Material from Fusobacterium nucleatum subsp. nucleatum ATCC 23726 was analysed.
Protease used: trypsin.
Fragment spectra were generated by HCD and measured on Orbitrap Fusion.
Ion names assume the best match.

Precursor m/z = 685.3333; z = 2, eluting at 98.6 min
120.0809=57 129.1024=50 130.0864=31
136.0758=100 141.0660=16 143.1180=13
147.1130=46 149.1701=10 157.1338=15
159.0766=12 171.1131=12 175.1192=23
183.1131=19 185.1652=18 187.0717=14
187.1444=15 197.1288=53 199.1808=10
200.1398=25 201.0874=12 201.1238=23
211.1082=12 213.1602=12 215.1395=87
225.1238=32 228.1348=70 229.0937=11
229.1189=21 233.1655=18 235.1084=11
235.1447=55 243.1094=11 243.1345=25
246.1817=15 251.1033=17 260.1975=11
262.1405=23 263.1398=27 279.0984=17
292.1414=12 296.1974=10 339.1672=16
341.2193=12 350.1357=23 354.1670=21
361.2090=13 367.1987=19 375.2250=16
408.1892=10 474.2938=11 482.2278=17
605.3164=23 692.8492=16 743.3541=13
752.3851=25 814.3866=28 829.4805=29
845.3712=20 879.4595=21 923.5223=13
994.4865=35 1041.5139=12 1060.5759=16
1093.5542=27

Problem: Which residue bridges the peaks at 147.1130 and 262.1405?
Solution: The residue mass of aspartate (D) is 115.0269, which matches the gap of 115.0275.

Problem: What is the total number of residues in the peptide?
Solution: Number of residues: 11.

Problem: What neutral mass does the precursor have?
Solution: By the relation M = (m/z − 1.00728) × 2, M is 1368.652 Da.

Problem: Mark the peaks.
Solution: 147.1130 y1+ +K, 262.1405 y2+ +D, 375.2250 y3+ +I, 605.3164 y5+ +TE, 752.3851 y6+ +F, 243.1345 b2+ +EL, 129.1024 y1-H2O+, 130.0864 y1-NH3+, 225.1238 b2-H2O+, 339.1672 b3-H2O+, 215.1395 a2+, 120.0809 Imm-F

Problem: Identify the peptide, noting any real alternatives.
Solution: ELNNFFTEIDK (0.99)

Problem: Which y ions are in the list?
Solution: y1, y2, y3, y5 and y6.